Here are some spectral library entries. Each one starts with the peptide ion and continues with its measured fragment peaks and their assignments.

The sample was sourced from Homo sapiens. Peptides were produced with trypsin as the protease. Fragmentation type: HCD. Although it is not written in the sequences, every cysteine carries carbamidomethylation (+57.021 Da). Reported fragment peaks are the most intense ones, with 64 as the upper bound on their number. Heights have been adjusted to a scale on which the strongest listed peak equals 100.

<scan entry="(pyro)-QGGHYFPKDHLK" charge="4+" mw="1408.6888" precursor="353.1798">
<masses>120.080 129.102 130.065 130.086 136.075 141.066 147.113 159.091 167.092 169.061 175.119 178.060 187.144 195.087 199.131 223.155 224.114 226.155 234.098 246.481 249.608 251.150 252.109 253.092 260.196 267.626 273.134 283.143 301.129 312.177 323.142 335.145 341.181 358.150 360.213 363.140 366.176 369.218 372.259 381.187 387.176 395.544 397.255 409.183 415.171 433.558 450.244 459.245 478.240 494.271 498.208 512.281 526.203 534.245 562.237 563.327 591.324 609.333 622.366 625.308 640.376 645.275 673.271 737.429</masses>
<heights>100 74 9 34 62 9 38 5 12 17 12 6 15 16 6 11 9 14 8 7 8 15 28 31 18 11 6 24 9 10 8 68 6 11 10 98 17 38 8 11 8 7 19 7 14 6 15 10 20 18 53 29 39 8 10 9 12 6 6 6 31 7 9 14</heights>
<assignment>"Imm-F" "y1-H2O" "" "y1-NH3" "Imm-Y" "a2" "y1" "" "GH-CO internal" "b2" "" "" "" "GH internal" "y3++" "HL-CO internal" "" "PK internal" "" "y6+++" "" "HL internal" "GGH internal" "DH internal" "y2" "" "HY-CO internal" "" "HY internal" "y5-NH3++" "" "a4" "PKD internal" "GHY internal" "y6-H2O++" "b4" "DHL internal" "y6++" "" "KDH internal" "" "y9+++" "y3" "" "GGHY internal" "y11+++" "" "" "PKDH internal" "y4-H2O" "a5" "y4" "b5" "" "" "" "PKDHL internal" "" "y5-H2O" "" "y5" "a6" "b6" "y6"</assignment>
</scan>
How sure: secure

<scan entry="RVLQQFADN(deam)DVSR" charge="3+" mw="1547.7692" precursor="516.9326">
<masses>101.071 102.055 103.055 110.072 112.087 115.087 116.071 120.081 129.066 129.103 130.086 136.076 141.066 147.113 157.109 158.092 175.119 183.149 187.108 197.128 211.157 217.082 231.062 231.113 240.099 245.125 246.140 249.162 256.177 262.151 288.684 302.682 322.716 333.188 336.712 338.183 341.266 342.144 345.227 346.088 361.219 369.261 376.209 386.288 394.220 432.256 469.327 476.247 497.319 514.346 547.286 591.272 597.383 608.352 625.379 648.329 706.298 719.367 744.452 745.446 772.449 777.336 832.453 945.535</masses>
<heights>17 4 5 28 5 6 5 100 12 26 5 32 5 5 5 9 32 8 5 4 4 4 4 6 5 10 6 17 11 10 20 5 7 4 5 7 9 4 27 5 37 34 7 13 4 25 8 32 44 13 8 39 24 4 46 17 24 26 11 6 8 18 12 4</heights>
<assignment>"Imm-Q" "" "" "" "Imm-R-NH3" "" "" "b2-NH3++" "" "" "" "" "" "" "y1-H2O" "y1-NH3" "y1" "" "VS internal" "" "" "" "DN(deam) internal" "" "" "y2-NH3" "" "b4++" "b2" "y2" "" "" "" "" "" "" "a3" "" "" "DN(deam)D internal" "y3" "b3" "" "" "" "" "a4" "y4" "b4" "" "" "y5" "a5" "b5-NH3" "b5" "" "y6" "" "a6" "" "b6" "y7" "" ""</assignment>
</scan>
How sure: secure